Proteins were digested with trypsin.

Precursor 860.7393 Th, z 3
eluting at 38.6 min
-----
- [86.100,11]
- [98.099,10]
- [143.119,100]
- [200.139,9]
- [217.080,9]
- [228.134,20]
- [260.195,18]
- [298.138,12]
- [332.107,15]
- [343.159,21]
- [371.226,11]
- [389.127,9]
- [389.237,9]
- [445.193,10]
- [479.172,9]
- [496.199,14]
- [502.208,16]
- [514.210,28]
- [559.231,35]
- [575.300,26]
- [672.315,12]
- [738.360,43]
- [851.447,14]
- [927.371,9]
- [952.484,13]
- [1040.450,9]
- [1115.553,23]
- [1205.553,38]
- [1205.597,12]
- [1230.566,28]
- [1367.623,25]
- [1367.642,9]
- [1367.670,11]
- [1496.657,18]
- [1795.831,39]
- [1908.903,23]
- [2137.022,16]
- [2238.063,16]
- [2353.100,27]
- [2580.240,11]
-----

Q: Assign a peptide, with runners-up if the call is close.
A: [+57.0215]-LGDTDLIAEVEHDYTIYGEELK 0.85

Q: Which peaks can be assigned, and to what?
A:
y2	260.20
y3	389.24
y5	575.30
y6	738.36
y7	851.45
y8	952.48
y9	1115.55
y10	1230.57
y11	1367.64
y12	1496.66
y15	1795.83
y16	1908.90
y18	2137.02
y19	2238.06
y20	2353.10
y21++	1205.55
b2	228.13
b3	343.16
b5	559.23
b6	672.32
y3-H2O	371.23
a1	143.12
a2	200.14
int(DT)	217.08
int(DTD)	332.11
int(GDTD)	389.13
int(DTDL)	445.19
int(YGEE)	479.17